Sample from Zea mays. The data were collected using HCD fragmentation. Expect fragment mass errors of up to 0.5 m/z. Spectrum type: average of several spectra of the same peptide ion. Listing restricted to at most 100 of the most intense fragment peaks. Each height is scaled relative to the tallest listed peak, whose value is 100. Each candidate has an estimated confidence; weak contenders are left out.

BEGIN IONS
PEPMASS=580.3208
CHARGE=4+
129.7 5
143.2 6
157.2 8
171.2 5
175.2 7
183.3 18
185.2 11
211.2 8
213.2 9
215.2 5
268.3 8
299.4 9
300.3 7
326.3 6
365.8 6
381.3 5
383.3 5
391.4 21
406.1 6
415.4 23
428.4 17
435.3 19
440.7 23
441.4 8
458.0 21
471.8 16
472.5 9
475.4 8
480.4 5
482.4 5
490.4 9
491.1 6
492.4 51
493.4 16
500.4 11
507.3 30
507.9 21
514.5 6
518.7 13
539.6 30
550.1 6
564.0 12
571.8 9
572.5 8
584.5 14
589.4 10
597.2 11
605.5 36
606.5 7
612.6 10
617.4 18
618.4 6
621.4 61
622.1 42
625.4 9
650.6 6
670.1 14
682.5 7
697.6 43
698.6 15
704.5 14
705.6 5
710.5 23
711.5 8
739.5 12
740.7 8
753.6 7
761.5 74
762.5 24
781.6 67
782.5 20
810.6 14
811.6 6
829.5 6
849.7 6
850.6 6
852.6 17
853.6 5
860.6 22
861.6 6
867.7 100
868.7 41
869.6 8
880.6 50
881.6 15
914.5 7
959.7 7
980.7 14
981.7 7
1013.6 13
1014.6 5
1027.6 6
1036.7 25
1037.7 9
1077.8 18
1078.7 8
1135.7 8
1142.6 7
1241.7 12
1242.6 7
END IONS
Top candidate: VDQHHPDLAIDPLGILRPPSK (0.99)
PTMs: none
Calculated mass: 2317.2543 Da
Explained intensity: 38%
Order not fixed by the main ion series: V1-D2, Q3-H4, P6-D7, P18-K21
Assigned peaks: {"428.4": "y4", "584.5": "y5", "697.6": "y6", "810.6": "y7", "867.7": "y8", "980.7": "y9", "491.1": "y9 2+", "1077.8": "y10", "539.6": "y10 2+", "597.2": "y11 2+", "215.2": "b2", "480.4": "b4", "617.4": "b5", "829.5": "b7", "415.4": "b7 2+", "471.8": "b8 2+", "1013.6": "b9", "507.3": "b9 2+", "564.0": "b10 2+", "1241.7": "b11", "621.4": "b11 2+", "670.1": "b12 2+", "849.7": "y8-H2O", "850.6": "y8-NH3", "326.3": "b3-NH3", "612.6": "b11-H2O 2+", "618.4": "b5 iso1", "698.6": "y6 iso1", "868.7": "y8 iso1", "981.7": "y9 iso1", "1014.6": "b9 iso1", "1078.7": "y10 iso1", "1242.6": "b11 iso1"}